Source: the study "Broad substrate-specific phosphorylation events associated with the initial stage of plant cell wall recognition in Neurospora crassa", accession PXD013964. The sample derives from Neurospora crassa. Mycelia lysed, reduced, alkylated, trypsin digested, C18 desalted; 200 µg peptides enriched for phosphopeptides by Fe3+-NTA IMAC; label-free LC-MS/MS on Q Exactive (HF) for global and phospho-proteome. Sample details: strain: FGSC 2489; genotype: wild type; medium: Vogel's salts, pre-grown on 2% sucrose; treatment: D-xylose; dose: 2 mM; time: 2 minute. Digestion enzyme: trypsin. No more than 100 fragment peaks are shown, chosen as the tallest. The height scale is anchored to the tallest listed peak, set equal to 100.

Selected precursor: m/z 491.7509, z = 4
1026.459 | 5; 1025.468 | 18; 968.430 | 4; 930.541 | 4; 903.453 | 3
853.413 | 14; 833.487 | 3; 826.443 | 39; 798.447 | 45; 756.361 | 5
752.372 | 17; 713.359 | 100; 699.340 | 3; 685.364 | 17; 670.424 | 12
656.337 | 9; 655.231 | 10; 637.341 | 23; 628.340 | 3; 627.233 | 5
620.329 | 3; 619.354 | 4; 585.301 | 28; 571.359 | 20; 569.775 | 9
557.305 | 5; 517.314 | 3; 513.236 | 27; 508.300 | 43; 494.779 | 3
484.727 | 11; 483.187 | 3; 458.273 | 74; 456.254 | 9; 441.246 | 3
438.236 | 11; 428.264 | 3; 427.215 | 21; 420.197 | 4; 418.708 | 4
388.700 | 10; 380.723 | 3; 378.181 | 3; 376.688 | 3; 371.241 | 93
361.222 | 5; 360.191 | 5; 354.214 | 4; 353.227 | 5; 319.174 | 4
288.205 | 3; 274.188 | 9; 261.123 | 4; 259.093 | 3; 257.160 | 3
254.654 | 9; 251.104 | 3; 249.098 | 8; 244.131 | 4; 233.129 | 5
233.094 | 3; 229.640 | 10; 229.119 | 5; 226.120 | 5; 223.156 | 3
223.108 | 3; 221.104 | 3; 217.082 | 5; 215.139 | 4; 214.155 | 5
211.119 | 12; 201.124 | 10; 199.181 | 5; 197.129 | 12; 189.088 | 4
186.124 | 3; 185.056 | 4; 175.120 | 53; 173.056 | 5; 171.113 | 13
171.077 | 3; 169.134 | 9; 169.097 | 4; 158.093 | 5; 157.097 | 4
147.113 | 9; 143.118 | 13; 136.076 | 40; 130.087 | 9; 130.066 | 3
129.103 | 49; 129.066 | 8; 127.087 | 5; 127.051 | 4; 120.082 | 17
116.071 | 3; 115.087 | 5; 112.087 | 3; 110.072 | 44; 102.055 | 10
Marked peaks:
| m/z | ion |
|---|---|
| 175.120 | y1 +R |
| 274.188 | y2 +V |
| 371.241 | y3 +P |
| 186.124 | y3++ |
| 508.300 | y4 +H |
| 254.654 | y4++ |
| 637.341 | y5 +E |
| 319.174 | y5++ |
| 752.372 | y6 +D |
| 376.688 | y6++ |
| 853.413 | y7 +T |
| 427.215 | y7++ |
| 484.727 | y8++ +D |
| 1025.468 | y9 +G |
| 513.236 | y9++ |
| 569.775 | y10++ +L |
| 456.254 | b4 |
| 585.301 | b5 +E |
| 656.337 | b6 +A |
| 713.359 | b7 +G |
| 826.443 | b8 +L |
| 158.093 | y1-NH3 |
| 257.160 | y2-NH3 |
| 354.214 | y3-NH3 |
| 211.119 | b2-NH3 |
| 428.264 | a4 |
| 557.305 | a5 |
| 628.340 | a6 |
| 685.364 | a7 |
| 798.447 | a8 |
| 129.066 | AG internal |
| 143.118 | GL-CO internal |
| 169.134 | PV-CO internal |
| 171.113 | GL internal |
| 173.056 | GD internal |
| 189.088 | DT-CO internal |
| 197.129 | PV internal |
| 201.124 | VE-CO internal |
| 217.082 | DT internal |
| 229.119 | VE internal |
| 259.093 | EE internal |
| 483.187 | TDEH internal |
| 102.055 | immonium E |
| 110.072 | immonium H |
| 112.087 | immonium R-NH3 |
Sequences that fit:
1) ARVEEAGLLGDTDEHPVR: confident
PTMs: none; Formula: C82H134N26O30; Theoretical neutral mass: 1962.9759 Da; Matched intensity: 64%; Bond coverage: 14 of 17; Organism: Neurospora crassa